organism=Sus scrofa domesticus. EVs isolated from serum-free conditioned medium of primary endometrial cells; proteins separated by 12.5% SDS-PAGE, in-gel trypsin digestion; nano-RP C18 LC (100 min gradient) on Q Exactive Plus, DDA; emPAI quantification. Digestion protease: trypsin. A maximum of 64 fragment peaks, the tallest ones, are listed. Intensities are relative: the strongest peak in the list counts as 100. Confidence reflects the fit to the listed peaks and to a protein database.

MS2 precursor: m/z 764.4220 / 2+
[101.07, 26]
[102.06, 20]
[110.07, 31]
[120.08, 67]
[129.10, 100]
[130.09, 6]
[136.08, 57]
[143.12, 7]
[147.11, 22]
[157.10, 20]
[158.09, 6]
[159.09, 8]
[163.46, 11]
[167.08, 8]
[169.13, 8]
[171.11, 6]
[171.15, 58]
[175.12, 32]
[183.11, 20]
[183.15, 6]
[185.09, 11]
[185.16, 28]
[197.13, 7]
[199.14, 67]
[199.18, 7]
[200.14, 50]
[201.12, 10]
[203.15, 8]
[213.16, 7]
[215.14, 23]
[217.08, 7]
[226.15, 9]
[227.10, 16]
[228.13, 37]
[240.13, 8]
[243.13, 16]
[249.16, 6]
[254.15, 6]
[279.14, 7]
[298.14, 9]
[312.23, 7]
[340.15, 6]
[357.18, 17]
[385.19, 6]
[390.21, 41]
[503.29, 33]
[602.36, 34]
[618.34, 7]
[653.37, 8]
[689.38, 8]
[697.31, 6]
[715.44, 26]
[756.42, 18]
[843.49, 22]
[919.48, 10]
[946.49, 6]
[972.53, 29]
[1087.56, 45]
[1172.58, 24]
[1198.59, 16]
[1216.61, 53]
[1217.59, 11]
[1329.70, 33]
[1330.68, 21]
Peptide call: VVIEDEQLVLGASR
Probability correct: 99%
Mods: none | Chemical formula: C66H114N18O23 | Calculated mass: 1526.8304 Da | Share of listed intensity explained: 39% | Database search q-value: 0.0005 | Precursor neutral mass: 1526.829 Da
Labelled peaks: 101.07 = immonium Q, 102.06 = immonium E, 158.09 = y1-NH3, 171.15 = a2, 175.12 = y1, 199.14 = b2, 312.23 = b3, 390.21 = y4, 503.29 = y5, 602.36 = y6, 715.44 = y7, 843.49 = y8, 1087.56 = y10, 1198.59 = y11-H2O, 1216.61 = y11, 1329.70 = y12